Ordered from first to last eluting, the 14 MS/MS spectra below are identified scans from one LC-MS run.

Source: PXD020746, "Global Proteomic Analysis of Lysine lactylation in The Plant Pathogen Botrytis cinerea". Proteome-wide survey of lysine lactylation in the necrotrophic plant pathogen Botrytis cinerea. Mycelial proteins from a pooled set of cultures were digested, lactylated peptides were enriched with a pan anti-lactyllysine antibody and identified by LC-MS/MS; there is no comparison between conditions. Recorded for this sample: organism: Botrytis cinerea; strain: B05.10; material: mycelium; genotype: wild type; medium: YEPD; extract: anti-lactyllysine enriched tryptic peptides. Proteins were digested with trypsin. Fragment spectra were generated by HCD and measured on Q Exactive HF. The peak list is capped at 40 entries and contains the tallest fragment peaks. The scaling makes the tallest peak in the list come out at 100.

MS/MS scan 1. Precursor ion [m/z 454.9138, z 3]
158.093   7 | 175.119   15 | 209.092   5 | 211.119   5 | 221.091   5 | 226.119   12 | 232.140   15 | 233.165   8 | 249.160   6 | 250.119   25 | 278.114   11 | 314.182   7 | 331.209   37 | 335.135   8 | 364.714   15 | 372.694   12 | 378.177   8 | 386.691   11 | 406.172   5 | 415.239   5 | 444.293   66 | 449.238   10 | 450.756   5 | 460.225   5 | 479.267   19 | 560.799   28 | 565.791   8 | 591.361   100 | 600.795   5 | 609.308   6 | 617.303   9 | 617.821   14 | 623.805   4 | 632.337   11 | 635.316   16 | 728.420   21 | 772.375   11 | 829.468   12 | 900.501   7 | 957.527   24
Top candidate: KNYGATHFIVGR, probability 0.99
PTMs: none
Fragment matches:
| m/z | ion |
|---|---|
| 591.361 | y5 |
| 444.293 | y4 |
| 331.209 | y3 |
| 560.799 | y10^2 |
| 250.119 | int(NY-CO) |
| 957.527 | y9 |
| 728.420 | y6 |
| 479.267 | y9^2 |
| 635.316 | b6 |
| 232.140 | y2 |
| 364.714 | y6^2 |
| 175.119 | y1 |
| 617.821 | y11^2 |
| 226.119 | b2-NH3 |
| 829.468 | y7 |
| 386.691 | b7^2 |
| 772.375 | b7 |
| 278.114 | int(NY) |
| 449.238 | parent-NH3^3 |
| 617.303 | b6-H2O |
| 335.135 | int(NYG) |
| 378.177 | b7-NH3^2 |
| 314.182 | y3-NH3 |
| 158.093 | y1-NH3 |
| 900.501 | y8 |
| 609.308 | y11-NH3^2 |
| 406.172 | int(NYGA) |
| 415.239 | y7^2 |
| 450.756 | y8^2 |
| 460.225 | b8^2 |
| 221.091 | int(YG) |

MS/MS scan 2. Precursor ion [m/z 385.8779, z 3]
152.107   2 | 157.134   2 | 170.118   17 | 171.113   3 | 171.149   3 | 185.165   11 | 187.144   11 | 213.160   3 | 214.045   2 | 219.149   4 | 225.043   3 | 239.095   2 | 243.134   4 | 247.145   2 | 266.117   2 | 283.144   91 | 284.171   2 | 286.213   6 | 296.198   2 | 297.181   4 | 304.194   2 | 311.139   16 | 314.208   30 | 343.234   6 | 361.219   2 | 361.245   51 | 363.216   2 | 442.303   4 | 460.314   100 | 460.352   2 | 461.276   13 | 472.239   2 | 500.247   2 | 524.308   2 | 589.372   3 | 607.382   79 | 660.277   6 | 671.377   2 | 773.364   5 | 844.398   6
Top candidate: LVVALC(cam)SEHK, probability 0.90
PTMs: carbamidomethylation on C6
Fragment matches:
| m/z | ion |
|---|---|
| 185.165 | a2 |
| 844.398 | y7 |
| 660.277 | y5 |
| 773.364 | y6 |
| 213.160 | b2 |
| 284.171 | y2 |
| 500.247 | y4 |
| 472.239 | y8^2 |

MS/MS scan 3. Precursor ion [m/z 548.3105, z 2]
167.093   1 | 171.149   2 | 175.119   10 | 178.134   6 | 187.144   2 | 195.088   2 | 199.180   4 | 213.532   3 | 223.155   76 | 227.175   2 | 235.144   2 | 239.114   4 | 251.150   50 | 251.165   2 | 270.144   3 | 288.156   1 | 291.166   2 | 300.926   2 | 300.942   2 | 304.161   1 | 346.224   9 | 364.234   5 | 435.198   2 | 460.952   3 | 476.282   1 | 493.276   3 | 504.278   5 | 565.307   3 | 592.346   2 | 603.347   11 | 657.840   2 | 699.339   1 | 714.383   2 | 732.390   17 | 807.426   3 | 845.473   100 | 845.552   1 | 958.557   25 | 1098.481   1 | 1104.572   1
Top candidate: HIIEVSIER, probability 0.99
PTMs: none
Fragment matches:
| m/z | ion |
|---|---|
| 845.473 | y7 |
| 223.155 | a2 |
| 251.150 | b2 |
| 958.557 | y8 |
| 732.390 | y6 |
| 603.347 | y5 |
| 175.119 | y1 |
| 346.224 | b3-H2O |
| 364.234 | b3 |
| 504.278 | y4 |
| 199.180 | int(II-CO) |
| 493.276 | b4 |
| 714.383 | y6-H2O |
| 227.175 | int(II) |
| 592.346 | b5 |
| 304.161 | y2 |

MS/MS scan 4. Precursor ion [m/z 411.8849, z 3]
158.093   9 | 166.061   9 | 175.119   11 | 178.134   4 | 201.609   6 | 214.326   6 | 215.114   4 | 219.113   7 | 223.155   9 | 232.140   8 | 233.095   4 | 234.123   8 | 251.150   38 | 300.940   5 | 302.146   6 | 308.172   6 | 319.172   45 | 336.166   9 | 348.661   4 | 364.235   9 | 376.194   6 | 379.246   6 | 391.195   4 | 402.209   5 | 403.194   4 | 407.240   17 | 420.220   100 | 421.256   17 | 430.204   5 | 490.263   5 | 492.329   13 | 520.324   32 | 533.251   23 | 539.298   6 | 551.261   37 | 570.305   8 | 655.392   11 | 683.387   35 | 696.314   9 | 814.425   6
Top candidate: IHLGVYMTSGR, probability 0.99
PTMs: none
Fragment matches:
| m/z | ion |
|---|---|
| 420.220 | y4 |
| 319.172 | y3 |
| 251.150 | b2 |
| 551.261 | y5 |
| 683.387 | b6 |
| 520.324 | b5 |
| 533.251 | y5-H2O |
| 421.256 | b4 |
| 407.240 | int(HLGV) |
| 492.329 | a5 |
| 175.119 | y1 |
| 655.392 | a6 |
| 364.235 | b3 |
| 696.314 | y6-H2O |
| 158.093 | y1-NH3 |
| 223.155 | a2 |
| 232.140 | y2 |
| 201.609 | y4-H2O^2 |
| 302.146 | y3-NH3 |
| 308.172 | int(HLG) |
| 814.425 | b7 |
| 402.209 | y4-H2O |
| 215.114 | y2-NH3 |
| 348.661 | y6-H2O^2 |
| 403.194 | y4-NH3 |
| 233.095 | int(MT) |

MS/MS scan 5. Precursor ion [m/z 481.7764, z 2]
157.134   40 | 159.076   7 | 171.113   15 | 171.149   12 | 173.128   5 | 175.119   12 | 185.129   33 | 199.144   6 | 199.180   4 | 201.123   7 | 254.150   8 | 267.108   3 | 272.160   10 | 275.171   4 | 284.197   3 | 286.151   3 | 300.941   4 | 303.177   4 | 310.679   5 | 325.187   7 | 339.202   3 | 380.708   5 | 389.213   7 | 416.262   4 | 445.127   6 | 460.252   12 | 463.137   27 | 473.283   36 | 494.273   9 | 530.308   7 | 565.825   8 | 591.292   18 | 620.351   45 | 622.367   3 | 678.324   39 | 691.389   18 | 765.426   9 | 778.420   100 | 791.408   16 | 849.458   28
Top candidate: LASAFGLQR, probability 0.99
PTMs: none
Fragment matches:
| m/z | ion |
|---|---|
| 778.420 | y7 |
| 620.351 | y5 |
| 157.134 | a2 |
| 473.283 | y4 |
| 185.129 | b2 |
| 849.458 | y8 |
| 691.389 | y6 |
| 171.113 | int(GL) |
| 175.119 | y1 |
| 272.160 | b3 |
| 254.150 | b3-H2O |
| 159.076 | int(AS) |
| 325.187 | b4-H2O |
| 380.708 | y7-H2O^2 |
| 310.679 | y5^2 |
| 303.177 | y2 |
| 416.262 | y3 |
| 286.151 | y2-NH3 |

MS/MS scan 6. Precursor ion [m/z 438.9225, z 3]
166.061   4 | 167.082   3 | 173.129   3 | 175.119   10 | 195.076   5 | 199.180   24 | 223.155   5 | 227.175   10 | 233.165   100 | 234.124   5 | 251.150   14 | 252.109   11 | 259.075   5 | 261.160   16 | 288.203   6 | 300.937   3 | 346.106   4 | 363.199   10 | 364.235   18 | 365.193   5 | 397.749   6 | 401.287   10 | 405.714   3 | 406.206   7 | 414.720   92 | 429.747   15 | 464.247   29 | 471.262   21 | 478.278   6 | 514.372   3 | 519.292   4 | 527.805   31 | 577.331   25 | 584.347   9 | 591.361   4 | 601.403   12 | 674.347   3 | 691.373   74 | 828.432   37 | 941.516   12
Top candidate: FIILHNLTTSR, probability 0.99
PTMs: none
Fragment matches:
| m/z | ion |
|---|---|
| 233.165 | a2 |
| 414.720 | y7^2 |
| 691.373 | y6 |
| 828.432 | y7 |
| 527.805 | y9^2 |
| 464.247 | y4 |
| 577.331 | y5 |
| 199.180 | int(II-CO) |
| 471.262 | y8^2 |
| 364.235 | int(ILH) |
| 261.160 | b2 |
| 251.150 | int(LH) |
| 941.516 | y8 |
| 252.109 | int(HN) |
| 175.119 | y1 |
| 363.199 | y3 |
| 227.175 | int(II) |
| 584.347 | y10^2 |
| 406.206 | y7-NH3^2 |
| 478.278 | int(ILHN) |
| 365.193 | int(LHN) |
| 223.155 | int(LH-CO) |
| 519.292 | y9-NH3^2 |
| 674.347 | y6-NH3 |
| 405.714 | y7-H2O^2 |

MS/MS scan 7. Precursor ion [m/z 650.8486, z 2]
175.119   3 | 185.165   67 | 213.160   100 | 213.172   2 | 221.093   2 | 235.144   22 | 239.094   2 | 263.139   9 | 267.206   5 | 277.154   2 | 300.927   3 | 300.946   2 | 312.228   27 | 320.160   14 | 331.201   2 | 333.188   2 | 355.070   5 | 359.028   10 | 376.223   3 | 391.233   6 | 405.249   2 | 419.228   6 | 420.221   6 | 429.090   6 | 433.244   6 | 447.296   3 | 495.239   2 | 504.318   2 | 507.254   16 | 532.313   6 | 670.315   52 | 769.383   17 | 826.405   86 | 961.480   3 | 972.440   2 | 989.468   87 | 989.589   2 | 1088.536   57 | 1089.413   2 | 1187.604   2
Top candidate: LVVYGVYSSSAR, probability 0.99
PTMs: none
Fragment matches:
| m/z | ion |
|---|---|
| 213.160 | b2 |
| 989.468 | y9 |
| 826.405 | y8 |
| 185.165 | a2 |
| 1088.536 | y10 |
| 670.315 | y6 |
| 312.228 | b3 |
| 235.144 | int(VY-CO) |
| 769.383 | y7 |
| 507.254 | y5 |
| 320.160 | int(VYG) |
| 263.139 | int(VY) |
| 419.228 | int(VVYG) |
| 532.313 | b5 |
| 420.221 | y4 |
| 175.119 | y1 |
| 504.318 | a5 |
| 333.188 | y3 |
| 221.093 | int(YG) |
| 1187.604 | y11 |
| 495.239 | y9^2 |
| 972.440 | y9-NH3 |

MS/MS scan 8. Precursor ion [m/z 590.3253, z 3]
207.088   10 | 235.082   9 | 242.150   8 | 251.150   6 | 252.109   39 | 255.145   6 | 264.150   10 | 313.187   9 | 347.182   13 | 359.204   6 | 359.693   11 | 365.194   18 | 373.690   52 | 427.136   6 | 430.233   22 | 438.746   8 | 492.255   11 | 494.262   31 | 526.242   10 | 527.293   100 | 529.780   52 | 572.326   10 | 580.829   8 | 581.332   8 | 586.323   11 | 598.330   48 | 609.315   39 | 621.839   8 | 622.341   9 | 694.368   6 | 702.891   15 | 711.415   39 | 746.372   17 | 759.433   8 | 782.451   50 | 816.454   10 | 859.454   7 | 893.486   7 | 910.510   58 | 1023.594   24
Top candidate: HNLPFHLQALAPASPR, probability 0.99
PTMs: none
Fragment matches:
| m/z | ion |
|---|---|
| 527.293 | y5 |
| 910.510 | y9 |
| 373.690 | b6^2 |
| 529.780 | b9^2 |
| 782.451 | y8 |
| 598.330 | y6 |
| 609.315 | b5 |
| 252.109 | b2 |
| 711.415 | y7 |
| 494.262 | b8^2 |
| 1023.594 | y10 |
| 365.194 | b3 |
| 746.372 | b6 |
| 702.891 | y13^2 |
| 347.182 | b3-H2O |
| 586.323 | b10^2 |
| 264.150 | y5^2 |
| 816.454 | y15^2 |
| 313.187 | int(LQA) |
| 622.341 | b11^2 13C |
| 235.082 | b2-NH3 |
| 759.433 | y14^2 |
| 581.332 | y11^2 13C |
| 242.150 | int(LQ) |
| 580.829 | y11^2 |
| 621.839 | b11^2 |
| 893.486 | y9-NH3 |
| 859.454 | b7 |
| 255.145 | y2-NH3 |
| 359.204 | y3 |
| 694.368 | int(PFHLQA) |
| 251.150 | int(HL) |

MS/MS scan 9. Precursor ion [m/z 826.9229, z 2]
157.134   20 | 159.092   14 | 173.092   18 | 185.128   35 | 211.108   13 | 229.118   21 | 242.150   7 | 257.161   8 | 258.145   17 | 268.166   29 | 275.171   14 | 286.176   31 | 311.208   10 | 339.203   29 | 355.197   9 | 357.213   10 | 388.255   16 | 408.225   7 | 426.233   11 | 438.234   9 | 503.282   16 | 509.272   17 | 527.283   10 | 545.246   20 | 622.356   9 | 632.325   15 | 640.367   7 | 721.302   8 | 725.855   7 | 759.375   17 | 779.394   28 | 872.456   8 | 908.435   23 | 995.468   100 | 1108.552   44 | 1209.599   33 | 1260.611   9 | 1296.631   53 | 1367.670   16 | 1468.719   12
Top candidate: LATASTLSEFEDIQK, probability 0.99
PTMs: none
Fragment matches:
| m/z | ion |
|---|---|
| 995.468 | y8 |
| 1296.631 | y11 |
| 1108.552 | y9 |
| 185.128 | b2 |
| 1209.599 | y10 |
| 286.176 | b3 |
| 339.203 | b4-H2O |
| 268.166 | b3-H2O |
| 779.394 | y6 |
| 908.435 | y7 |
| 229.118 | int(DI) |
| 157.134 | a2 |
| 173.092 | int(AT) |
| 258.145 | y2-NH3 |
| 503.282 | y4 |
| 1367.670 | y12 |
| 388.255 | y3 |
| 632.325 | y5 |
| 275.171 | y2 |
| 1468.719 | y13 |
| 426.233 | b5-H2O |
| 357.213 | b4 |
| 527.283 | b6-H2O |
| 257.161 | y2-H2O |
| 242.150 | int(IQ) |
| 725.855 | y13-H2O^2 |
| 640.367 | b7-H2O |

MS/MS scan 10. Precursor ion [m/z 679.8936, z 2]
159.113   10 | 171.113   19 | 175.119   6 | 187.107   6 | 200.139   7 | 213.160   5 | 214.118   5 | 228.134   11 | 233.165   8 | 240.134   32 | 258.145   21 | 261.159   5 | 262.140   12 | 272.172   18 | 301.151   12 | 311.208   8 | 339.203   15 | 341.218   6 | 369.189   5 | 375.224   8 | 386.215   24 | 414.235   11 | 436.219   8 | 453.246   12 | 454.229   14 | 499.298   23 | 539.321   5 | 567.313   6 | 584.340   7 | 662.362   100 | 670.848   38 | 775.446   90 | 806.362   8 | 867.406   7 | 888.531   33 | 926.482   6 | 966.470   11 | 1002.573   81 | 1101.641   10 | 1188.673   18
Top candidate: GISVNLIYINPR, probability 0.99
PTMs: none
Fragment matches:
| m/z | ion |
|---|---|
| 662.362 | y5 |
| 775.446 | y6 |
| 1002.573 | y8 |
| 888.531 | y7 |
| 240.134 | b3-H2O |
| 386.215 | y3 |
| 499.298 | y4 |
| 258.145 | b3 |
| 171.113 | b2 |
| 1188.673 | y10 |
| 272.172 | y2 |
| 339.203 | b4-H2O |
| 454.229 | b5-NH3 |
| 301.151 | int(SVN) |
| 453.246 | b5-H2O |
| 414.235 | int(ISVN) |
| 228.134 | int(NL) |
| 1101.641 | y9 |
| 159.113 | int(SV-CO) |
| 200.139 | int(NL-CO) |
| 584.340 | b6 |
| 175.119 | y1 |
| 187.107 | int(SV) |
| 567.313 | b6-NH3 |
| 341.218 | int(NLI) |
| 214.118 | int(VN) |
| 369.189 | y3-NH3 |

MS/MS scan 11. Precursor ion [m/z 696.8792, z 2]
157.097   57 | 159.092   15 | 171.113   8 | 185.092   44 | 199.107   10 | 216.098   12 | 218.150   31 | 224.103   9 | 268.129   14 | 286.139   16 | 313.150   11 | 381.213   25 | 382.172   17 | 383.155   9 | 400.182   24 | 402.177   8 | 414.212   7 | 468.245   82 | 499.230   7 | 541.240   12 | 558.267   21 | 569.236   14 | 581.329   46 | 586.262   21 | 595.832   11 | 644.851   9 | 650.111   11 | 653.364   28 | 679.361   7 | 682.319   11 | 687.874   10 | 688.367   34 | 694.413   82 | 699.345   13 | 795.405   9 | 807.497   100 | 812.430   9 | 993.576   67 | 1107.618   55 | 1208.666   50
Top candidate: SPTNWLLISYAK, probability 0.99
PTMs: none
Fragment matches:
| m/z | ion |
|---|---|
| 807.497 | y7 |
| 468.245 | y4 |
| 694.413 | y6 |
| 993.576 | y8 |
| 157.097 | a2 |
| 1107.618 | y9 |
| 1208.666 | y10 |
| 581.329 | y5 |
| 185.092 | b2 |
| 688.367 | parent-NH3^2 |
| 218.150 | y2 |
| 653.364 | y11^2 |
| 381.213 | y3 |
| 400.182 | b4 |
| 558.267 | a5 |
| 586.262 | b5 |
| 382.172 | b4-H2O |
| 286.139 | b3 |
| 159.092 | immonium W |
| 569.236 | b5-NH3 |
| 268.129 | b3-H2O |
| 699.345 | b6 |
| 216.098 | int(TN) |
| 595.832 | y10-H2O^2 |
| 313.150 | int(PTN) |
| 682.319 | b6-NH3 |
| 687.874 | parent-H2O^2 |
| 199.107 | int(PT) |
| 812.430 | b7 |
| 644.851 | y11-NH3^2 |
| 795.405 | b7-NH3 |
| 383.155 | b4-NH3 |
| 171.113 | int(PT-CO) |
| 402.177 | int(TNW) |
| 499.230 | int(PTNW) |
| 414.212 | int(NWL) |

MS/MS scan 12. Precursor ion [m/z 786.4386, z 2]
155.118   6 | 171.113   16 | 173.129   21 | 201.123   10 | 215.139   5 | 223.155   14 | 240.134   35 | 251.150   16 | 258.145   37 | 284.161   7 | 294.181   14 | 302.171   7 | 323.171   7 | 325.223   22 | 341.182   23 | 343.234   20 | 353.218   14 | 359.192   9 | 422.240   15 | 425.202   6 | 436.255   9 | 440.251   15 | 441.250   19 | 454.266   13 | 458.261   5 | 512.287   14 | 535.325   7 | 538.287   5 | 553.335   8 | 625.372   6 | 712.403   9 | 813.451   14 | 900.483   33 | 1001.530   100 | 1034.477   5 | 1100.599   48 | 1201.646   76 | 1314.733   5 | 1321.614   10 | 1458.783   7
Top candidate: IGSITVTSTSLAFFK, probability 0.99
PTMs: none
Fragment matches:
| m/z | ion |
|---|---|
| 1001.530 | y9 |
| 1201.646 | y11 |
| 1100.599 | y10 |
| 258.145 | b3 |
| 240.134 | b3-H2O |
| 900.483 | y8 |
| 173.129 | int(SI-CO) |
| 441.250 | y3 |
| 171.113 | b2 |
| 353.218 | b4-H2O |
| 512.287 | y4 |
| 294.181 | y2 |
| 813.451 | y7 |
| 454.266 | b5-H2O |
| 201.123 | int(SI) |
| 712.403 | y6 |
| 359.192 | int(GSIT) |
| 553.335 | b6-H2O |
| 284.161 | int(SIT-H2O) |
| 302.171 | int(SIT) |
| 1458.783 | y14 |
| 625.372 | y5 |
| 215.139 | int(IT) |
| 1314.733 | y12 |

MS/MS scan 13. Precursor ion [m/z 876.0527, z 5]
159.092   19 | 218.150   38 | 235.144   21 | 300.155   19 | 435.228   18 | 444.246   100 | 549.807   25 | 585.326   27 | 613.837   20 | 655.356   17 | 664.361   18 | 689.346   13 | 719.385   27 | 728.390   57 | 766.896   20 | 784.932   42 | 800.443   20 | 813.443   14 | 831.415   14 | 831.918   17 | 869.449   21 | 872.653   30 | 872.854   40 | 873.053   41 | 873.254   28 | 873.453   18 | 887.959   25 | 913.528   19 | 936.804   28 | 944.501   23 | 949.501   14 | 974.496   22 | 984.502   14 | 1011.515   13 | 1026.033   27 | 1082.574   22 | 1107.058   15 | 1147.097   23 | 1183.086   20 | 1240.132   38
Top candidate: GEILHLHIGQAGTQLGNSAWELYLLEHGLLQDGRPDPEAK, probability 0.99
PTMs: none
Fragment matches:
| m/z | ion |
|---|---|
| 444.246 | y4 |
| 728.390 | b14^2 |
| 784.932 | b15^2 |
| 873.053 | parent-NH3^5 13C2 |
| 872.854 | parent-NH3^5 13C |
| 1240.132 | y21^2 |
| 218.150 | y2 |
| 872.653 | parent-NH3^5 |
| 873.254 | parent-NH3^5 13C3 |
| 936.804 | y25^3 |
| 719.385 | b14-H2O^2 |
| 585.326 | b11^2 |
| 1026.033 | y18^2 |
| 549.807 | b10^2 |
| 887.959 | y16^2 |
| 944.501 | y17^2 |
| 1147.097 | y20^2 |
| 974.496 | y26^3 |
| 1082.574 | y19^2 |
| 869.449 | y8 |
| 800.443 | b7 |
| 613.837 | b12^2 |
| 766.896 | y14^2 |
| 913.528 | b8 |
| 300.155 | b3 |
| 159.092 | immonium W |
| 664.361 | b13^2 |
| 435.228 | y8^2 |
| 655.356 | b13-H2O^2 |
| 831.918 | y15^2 13C |
| 1107.058 | b21^2 |
| 831.415 | y15^2 |
| 949.501 | b19^2 |
| 813.443 | b16^2 |

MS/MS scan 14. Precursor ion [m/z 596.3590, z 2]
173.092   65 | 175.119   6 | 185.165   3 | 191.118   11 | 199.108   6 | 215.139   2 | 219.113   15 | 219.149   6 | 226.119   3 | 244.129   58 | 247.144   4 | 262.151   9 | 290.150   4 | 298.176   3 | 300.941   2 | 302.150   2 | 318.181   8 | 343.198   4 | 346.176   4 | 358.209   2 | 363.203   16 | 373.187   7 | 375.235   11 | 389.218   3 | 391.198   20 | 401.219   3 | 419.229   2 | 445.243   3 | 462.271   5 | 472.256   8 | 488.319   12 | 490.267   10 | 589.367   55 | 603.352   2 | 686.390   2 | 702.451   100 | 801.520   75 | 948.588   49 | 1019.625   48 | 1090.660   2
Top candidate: TAAFVITILSR, probability 0.99
PTMs: none
Fragment matches:
| m/z | ion |
|---|---|
| 702.451 | y6 |
| 801.520 | y7 |
| 173.092 | b2 |
| 244.129 | b3 |
| 589.367 | y5 |
| 948.588 | y8 |
| 1019.625 | y9 |
| 391.198 | b4 |
| 363.203 | a4 |
| 219.113 | int(AF) |
| 488.319 | y4 |
| 191.118 | int(AF-CO) |
| 375.235 | y3 |
| 490.267 | b5 |
| 262.151 | y2 |
| 472.256 | b5-H2O |
| 318.181 | int(AFV) |
| 373.187 | b4-H2O |
| 175.119 | y1 |
| 219.149 | int(FV-CO) |
| 462.271 | a5 |
| 247.144 | int(FV) |
| 290.150 | int(AAF) |
| 389.218 | int(AAFV) |
| 226.119 | b3-H2O |
| 1090.660 | y10 |
| 603.352 | b6 |
| 686.390 | b7-H2O |
| 358.209 | y3-NH3 |
| 215.139 | int(IT) |